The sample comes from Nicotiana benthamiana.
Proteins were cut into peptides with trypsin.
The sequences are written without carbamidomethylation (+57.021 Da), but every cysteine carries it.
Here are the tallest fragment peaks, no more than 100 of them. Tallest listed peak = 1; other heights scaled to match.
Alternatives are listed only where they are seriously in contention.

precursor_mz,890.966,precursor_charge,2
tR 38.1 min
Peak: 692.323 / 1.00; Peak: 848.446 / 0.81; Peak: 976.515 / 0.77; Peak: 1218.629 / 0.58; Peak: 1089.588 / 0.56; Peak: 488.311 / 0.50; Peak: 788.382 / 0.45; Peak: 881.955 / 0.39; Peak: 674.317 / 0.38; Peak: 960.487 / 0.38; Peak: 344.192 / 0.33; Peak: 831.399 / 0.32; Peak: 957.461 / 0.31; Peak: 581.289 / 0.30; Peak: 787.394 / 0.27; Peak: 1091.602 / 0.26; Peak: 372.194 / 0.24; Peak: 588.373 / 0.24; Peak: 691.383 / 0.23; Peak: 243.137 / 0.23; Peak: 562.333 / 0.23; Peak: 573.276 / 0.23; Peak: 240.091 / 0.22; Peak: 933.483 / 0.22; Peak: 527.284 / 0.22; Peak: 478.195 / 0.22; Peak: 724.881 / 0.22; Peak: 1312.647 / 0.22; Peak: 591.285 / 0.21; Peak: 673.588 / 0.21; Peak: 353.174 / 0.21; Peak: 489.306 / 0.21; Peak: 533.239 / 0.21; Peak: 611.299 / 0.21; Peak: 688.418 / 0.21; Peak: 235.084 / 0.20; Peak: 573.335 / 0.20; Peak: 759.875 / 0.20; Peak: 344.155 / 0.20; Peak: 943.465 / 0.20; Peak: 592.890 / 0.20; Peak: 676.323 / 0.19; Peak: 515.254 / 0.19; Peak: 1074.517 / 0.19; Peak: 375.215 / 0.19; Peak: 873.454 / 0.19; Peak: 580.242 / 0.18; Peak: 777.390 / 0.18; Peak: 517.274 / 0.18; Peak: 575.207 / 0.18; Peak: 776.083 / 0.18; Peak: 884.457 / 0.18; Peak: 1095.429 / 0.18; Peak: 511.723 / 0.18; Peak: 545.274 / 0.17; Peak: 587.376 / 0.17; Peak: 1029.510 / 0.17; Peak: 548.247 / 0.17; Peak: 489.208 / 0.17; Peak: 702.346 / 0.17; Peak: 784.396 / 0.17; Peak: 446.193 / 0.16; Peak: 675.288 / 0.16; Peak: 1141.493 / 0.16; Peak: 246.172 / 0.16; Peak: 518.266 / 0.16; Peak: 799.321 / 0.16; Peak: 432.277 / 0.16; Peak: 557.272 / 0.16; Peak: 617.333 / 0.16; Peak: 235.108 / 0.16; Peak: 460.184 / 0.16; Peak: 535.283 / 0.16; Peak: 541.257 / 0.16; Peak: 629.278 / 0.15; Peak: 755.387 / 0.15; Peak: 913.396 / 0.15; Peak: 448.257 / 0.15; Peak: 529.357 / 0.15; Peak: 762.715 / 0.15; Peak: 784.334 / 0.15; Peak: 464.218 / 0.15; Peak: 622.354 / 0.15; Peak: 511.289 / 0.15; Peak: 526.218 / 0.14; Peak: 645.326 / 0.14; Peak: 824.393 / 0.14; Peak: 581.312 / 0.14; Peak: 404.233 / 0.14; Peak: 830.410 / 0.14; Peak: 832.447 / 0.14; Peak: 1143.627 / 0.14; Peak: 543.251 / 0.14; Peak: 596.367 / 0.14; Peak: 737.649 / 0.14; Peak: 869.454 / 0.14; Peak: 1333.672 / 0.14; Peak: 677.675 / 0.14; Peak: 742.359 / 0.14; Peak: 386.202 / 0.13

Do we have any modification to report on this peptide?
No, none.

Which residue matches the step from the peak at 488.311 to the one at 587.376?
The gap amounts to 99.065; the matching residue is valine (V) at residue mass 99.068.

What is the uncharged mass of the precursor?
A neutral mass of 1779.917 Da follows from (m/z − 1.00728) × 2.

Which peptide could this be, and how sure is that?
LTFSNEIQCTVLEVK (0.99)

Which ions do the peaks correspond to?
344.192 b3-H2O | 478.195 internal FSNE | 488.311 y4 | 489.208 internal QCTV | 545.274 b5-H2O | 587.376 y5 | 674.317 b6-H2O | 675.288 b6-NH3 | 688.418 y6 | 692.323 b6 | 787.394 b7-H2O | 788.382 b7-NH3 | 848.446 y7 | 881.955 precursor-H2O 2+ | 933.483 b8 | 976.515 y8 | 1089.588 y9 | 1218.629 y10

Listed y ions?
y4, y5, y6, y7, y8, y9 and y10.